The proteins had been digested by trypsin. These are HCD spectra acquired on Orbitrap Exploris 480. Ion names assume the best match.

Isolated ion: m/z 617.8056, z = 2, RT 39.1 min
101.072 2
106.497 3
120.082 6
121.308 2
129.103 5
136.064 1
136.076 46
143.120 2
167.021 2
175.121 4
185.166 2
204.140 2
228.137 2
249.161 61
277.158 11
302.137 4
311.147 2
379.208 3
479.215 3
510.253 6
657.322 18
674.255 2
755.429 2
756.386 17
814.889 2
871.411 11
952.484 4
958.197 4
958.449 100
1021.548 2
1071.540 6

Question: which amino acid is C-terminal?
R, that is, arginine.

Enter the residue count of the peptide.
Residues: 10.

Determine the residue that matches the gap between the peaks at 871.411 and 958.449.
A residue mass of 87.032, that of serine (S), matches the observed gap of 87.038.

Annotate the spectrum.
y1 +R 175.121, y3 +GF 379.208, y4 +M 510.253, y5 +F 657.322, y6 +V 756.386, y7 +D 871.411, y8 +S 958.449, y9 +I 1071.540, b2 +YI 277.158, b4 +SD 479.215, a2 249.161, SDV internal 302.137, imm(F) 120.082, imm(Y) 136.076

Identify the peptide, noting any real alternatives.
YISDVFMGFR, confident, 99%

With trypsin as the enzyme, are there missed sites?
Missed cleavages: none.

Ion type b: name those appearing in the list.
b2 and b4.

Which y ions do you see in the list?
y1, y3, y4, y5, y6, y7, y8 and y9.